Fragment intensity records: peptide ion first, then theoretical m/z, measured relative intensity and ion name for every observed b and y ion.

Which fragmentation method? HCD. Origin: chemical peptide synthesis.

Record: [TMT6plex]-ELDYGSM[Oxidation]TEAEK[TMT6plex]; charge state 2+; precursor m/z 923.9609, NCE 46
mz 359.213 abund 100 (b1)
mz 376.276 abund 42 (y1)
mz 472.297 abund 23 (b2)
mz 505.318 abund 12 (y2)
mz 576.355 abund 13 (y3)
mz 587.324 abund 87 (b3)
mz 705.398 abund 17 (y4)
mz 750.387 abund 8 (b4)
mz 806.446 abund 4 (y5)
mz 807.409 abund 11 (b5)
mz 894.441 abund 6 (b6)

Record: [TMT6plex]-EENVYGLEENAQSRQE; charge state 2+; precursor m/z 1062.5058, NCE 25
mz 276.119 abund 10 (y2)
mz 359.213 abund 47 (b1)
mz 432.220 abund 11 (y3)
mz 488.255 abund 73 (b2)
mz 519.252 abund 30 (y4)
mz 602.298 abund 37 (b3)
mz 647.311 abund 16 (y5)
mz 701.367 abund 100 (b4)
mz 718.348 abund 21 (y6)
mz 832.391 abund 64 (y7)
mz 864.430 abund 63 (b5)
mz 921.452 abund 18 (b6)
mz 924.950 abund 72 (b14^2)
mz 961.433 abund 53 (y8)
mz 988.979 abund 79 (b15^2)
mz 1034.536 abund 46 (b7)
mz 1090.476 abund 31 (y9)
mz 1163.578 abund 37 (b8)
mz 1260.582 abund 33 (y11)
mz 1292.621 abund 21 (b9)
mz 1423.645 abund 17 (y12)

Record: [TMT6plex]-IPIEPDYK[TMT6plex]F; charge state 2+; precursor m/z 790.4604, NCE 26
mz 343.254 abund 95 (b1)
mz 440.307 abund 1 (b2)
mz 523.344 abund 2 (y2)
mz 553.391 abund 3 (b3)
mz 619.337 abund 12 (y8^2)
mz 682.434 abund 15 (b4)
mz 686.407 abund 22 (y3)
mz 707.921 abund 7 (b8^2)
mz 894.513 abund 14 (b6)
mz 898.487 abund 28 (y5)
mz 1027.530 abund 6 (y6)
mz 1140.614 abund 2 (y7)
mz 1237.667 abund 100 (y8)

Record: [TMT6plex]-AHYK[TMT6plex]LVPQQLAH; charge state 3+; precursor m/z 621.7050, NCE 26
mz 156.077 abund 100 (y1)
mz 227.114 abund 33 (y2)
mz 301.207 abund 3 (b1)
mz 340.198 abund 7 (y3)
mz 438.266 abund 2 (b2)
mz 468.257 abund 6 (y4)
mz 479.797 abund 6 (b4^2)
mz 536.339 abund 13 (b5^2)
mz 585.874 abund 94 (b6^2)
mz 601.330 abund 1 (b3)
mz 631.893 abund 2 (y9^2)
mz 634.400 abund 1 (b7^2)
mz 693.368 abund 20 (y6)
mz 698.429 abund 15 (b8^2)
mz 713.424 abund 2 (y10^2)
mz 762.459 abund 31 (b9^2)
mz 781.954 abund 2 (y11^2)
mz 792.436 abund 2 (y7)
mz 819.001 abund 38 (b10^2)
mz 854.519 abund 81 (b11^2)
mz 1170.740 abund 8 (b6)

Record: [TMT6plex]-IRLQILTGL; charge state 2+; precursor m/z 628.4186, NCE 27
mz 132.102 abund 6 (y1)
mz 189.123 abund 14 (y2)
mz 290.171 abund 33 (y3)
mz 343.254 abund 4 (b1)
mz 370.753 abund 6 (b4^2)
mz 403.255 abund 7 (y4)
mz 427.295 abund 14 (b5^2)
mz 483.837 abund 58 (b6^2)
mz 499.355 abund 3 (b2)
mz 516.339 abund 3 (y5)
mz 534.361 abund 100 (b7^2)
mz 562.871 abund 61 (b8^2)
mz 612.439 abund 3 (b3)
mz 740.498 abund 4 (b4)
mz 853.582 abund 10 (b5)
mz 913.583 abund 3 (y8)
mz 966.666 abund 20 (b6)
mz 1067.714 abund 5 (b7)
mz 1124.735 abund 2 (b8)

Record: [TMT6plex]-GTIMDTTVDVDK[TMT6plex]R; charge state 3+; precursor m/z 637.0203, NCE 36
mz 175.119 abund 48 (y1)
mz 266.692 abund 100 (y2^2)
mz 287.192 abund 4 (b1)
mz 324.206 abund 4 (y3^2)
mz 373.740 abund 52 (y4^2)
mz 388.239 abund 17 (b2)
mz 501.323 abund 26 (b3)
mz 532.377 abund 13 (y2)
mz 581.835 abund 35 (y8^2)
mz 632.364 abund 17 (b4)
mz 704.869 abund 4 (y10^2)
mz 746.472 abund 4 (y4)
mz 747.391 abund 48 (b5)
mz 811.935 abund 4 (y12^2)
mz 848.439 abund 13 (b6)
mz 861.499 abund 9 (y5)
mz 867.971 abund 17 (b12^2)
mz 949.486 abund 9 (b7)
mz 960.568 abund 4 (y6)
mz 1162.663 abund 4 (y8)
mz 1163.582 abund 17 (b9)
mz 1377.677 abund 13 (b11)
mz 1408.730 abund 4 (y10)

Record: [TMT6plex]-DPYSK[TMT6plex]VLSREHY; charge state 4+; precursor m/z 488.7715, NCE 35
mz 182.081 abund 29 (y1)
mz 319.140 abund 8 (y2)
mz 345.197 abund 72 (b1)
mz 402.704 abund 4 (y6^2)
mz 442.250 abund 50 (b2)
mz 448.183 abund 2 (y3)
mz 449.924 abund 1 (y9^3)
mz 452.238 abund 2 (y7^2)
mz 502.301 abund 12 (b9^3)
mz 504.279 abund 1 (y10^3)
mz 525.305 abund 100 (b5^2)
mz 536.630 abund 14 (y11^3)
mz 545.315 abund 29 (b10^3)
mz 574.839 abund 26 (b6^2)
mz 591.002 abund 50 (b11^3)
mz 604.284 abund 3 (y4)
mz 605.313 abund 13 (b3)
mz 630.867 abund 13 (y8^2)
mz 631.381 abund 16 (b7^2)
mz 674.383 abund 35 (y9^2)
mz 674.897 abund 24 (b8^2)
mz 691.316 abund 31 (y5)
mz 755.914 abund 3 (y10^2)
mz 804.400 abund 24 (y6)
mz 817.469 abund 3 (b10^2)
mz 903.468 abund 8 (y7)

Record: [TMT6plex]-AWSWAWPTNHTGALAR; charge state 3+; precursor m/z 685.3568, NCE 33
mz 175.119 abund 8 (y1)
mz 246.156 abund 2 (y2)
mz 301.207 abund 7 (b1)
mz 359.240 abund 2 (y3)
mz 363.206 abund 5 (y7^2)
mz 420.228 abund 8 (y8^2)
mz 430.277 abund 2 (y4)
mz 470.752 abund 5 (y9^2)
mz 487.287 abund 27 (b2)
mz 519.278 abund 48 (y10^2)
mz 574.319 abund 24 (b3)
mz 588.346 abund 29 (y6)
mz 612.318 abund 8 (y11^2)
mz 647.836 abund 2 (y12^2)
mz 725.405 abund 15 (y7)
mz 733.862 abund 2 (b10^2)
mz 760.398 abund 31 (b4)
mz 784.392 abund 1 (y14^2)
mz 831.435 abund 100 (b5)
mz 839.448 abund 14 (y8)
mz 940.496 abund 16 (y9)
mz 1017.514 abund 23 (b6)
mz 1037.549 abund 56 (y10)
mz 1215.615 abund 1 (b8)
mz 1223.628 abund 4 (y11)
mz 1294.665 abund 1 (y12)
mz 1329.658 abund 2 (b9)

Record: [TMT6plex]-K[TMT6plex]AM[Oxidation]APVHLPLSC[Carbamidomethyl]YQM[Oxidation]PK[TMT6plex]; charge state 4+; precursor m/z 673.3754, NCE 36
mz 237.168 abund 10 (y2^2)
mz 310.686 abund 2 (y3^2)
mz 376.276 abund 20 (y1)
mz 403.254 abund 2 (b3^2)
mz 403.911 abund 23 (b7^3)
mz 438.772 abund 7 (b4^2)
mz 441.605 abund 12 (b8^3)
mz 473.328 abund 100 (y2)
mz 473.956 abund 5 (b9^3)
mz 487.299 abund 3 (b5^2)
mz 511.651 abund 10 (b10^3)
mz 536.833 abund 36 (b6^2)
mz 540.662 abund 4 (b11^3)
mz 587.428 abund 1 (b1)
mz 594.005 abund 7 (b12^3)
mz 605.363 abund 77 (b7^2)
mz 620.364 abund 15 (y3)
mz 661.905 abund 42 (b8^2)
mz 684.846 abund 2 (y9^2)
mz 691.046 abund 6 (b14^3)
mz 710.431 abund 3 (b9^2)
mz 748.422 abund 7 (y4)
mz 766.973 abund 4 (b10^2)
mz 805.501 abund 1 (b3)
mz 810.489 abund 2 (b11^2)
mz 876.538 abund 3 (b4)
mz 890.504 abund 2 (b12^2)
mz 911.486 abund 4 (y5)
mz 972.036 abund 2 (b13^2)
mz 1071.516 abund 2 (y6)
mz 1158.548 abund 3 (y7)
mz 1209.718 abund 2 (b7)
mz 1322.802 abund 2 (b8)
mz 1368.685 abund 1 (y9)

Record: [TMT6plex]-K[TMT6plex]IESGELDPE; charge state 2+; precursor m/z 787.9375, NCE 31
mz 245.113 abund 31 (y2)
mz 360.140 abund 4 (y3)
mz 487.308 abund 1 (b5^2)
mz 551.829 abund 11 (b6^2)
mz 587.428 abund 3 (b1)
mz 608.371 abund 6 (b7^2)
mz 665.885 abund 100 (b8^2)
mz 714.411 abund 2 (b9^2)
mz 829.555 abund 2 (b3)
mz 1102.651 abund 3 (b6)
mz 1215.735 abund 2 (b7)
mz 1330.762 abund 8 (b8)

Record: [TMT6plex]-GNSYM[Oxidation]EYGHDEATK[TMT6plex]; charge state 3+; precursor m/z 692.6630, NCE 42
mz 287.192 abund 14 (b1)
mz 376.276 abund 70 (y1)
mz 401.235 abund 27 (b2)
mz 465.248 abund 31 (y6^2)
mz 477.323 abund 82 (y2)
mz 488.267 abund 77 (b3)
mz 493.759 abund 4 (y7^2)
mz 548.361 abund 89 (y3)
mz 575.291 abund 5 (y8^2)
mz 651.330 abund 100 (b4)
mz 677.403 abund 84 (y4)
mz 700.293 abund 4 (b10^2)
mz 792.430 abund 99 (y5)
mz 798.365 abund 15 (b5)
mz 927.408 abund 18 (b6)
mz 929.489 abund 11 (y6)
mz 986.510 abund 19 (y7)
mz 1090.471 abund 5 (b7)
mz 1147.493 abund 6 (b8)
mz 1149.574 abund 4 (y8)

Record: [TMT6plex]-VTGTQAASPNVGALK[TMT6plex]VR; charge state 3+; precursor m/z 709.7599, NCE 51
mz 175.119 abund 58 (y1)
mz 274.187 abund 12 (y2)
mz 329.239 abund 100 (b1)
mz 430.286 abund 56 (b2)
mz 436.798 abund 2 (y6^2)
mz 487.308 abund 88 (b3)
mz 543.353 abund 3 (y8^2)
mz 588.355 abund 94 (b4)
mz 591.880 abund 3 (y9^2)
mz 631.445 abund 6 (y3)
mz 635.396 abund 1 (y10^2)
mz 716.414 abund 96 (b5)
mz 744.529 abund 6 (y4)
mz 787.451 abund 42 (b6)
mz 815.566 abund 5 (y5)
mz 858.488 abund 15 (b7)
mz 872.588 abund 20 (y6)
mz 945.520 abund 6 (b8)
mz 971.656 abund 7 (y7)
mz 1085.699 abund 6 (y8)
mz 1182.752 abund 12 (y9)
mz 1269.784 abund 4 (y10)
mz 1340.821 abund 2 (y11)
mz 1411.858 abund 2 (y12)

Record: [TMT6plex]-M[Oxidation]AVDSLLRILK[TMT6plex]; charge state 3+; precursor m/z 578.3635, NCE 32
mz 376.276 abund 8 (y1)
mz 377.206 abund 3 (b1)
mz 489.360 abund 9 (y2)
mz 492.860 abund 2 (y6^2)
mz 536.376 abund 100 (y7^2)
mz 566.323 abund 5 (b8^2)
mz 593.890 abund 2 (y8^2)
mz 602.444 abund 10 (y3)
mz 622.865 abund 1 (b9^2)
mz 643.424 abund 3 (y9^2)
mz 662.338 abund 21 (b4)
mz 678.942 abund 13 (y10^2)
mz 749.370 abund 3 (b5)
mz 862.454 abund 5 (b6)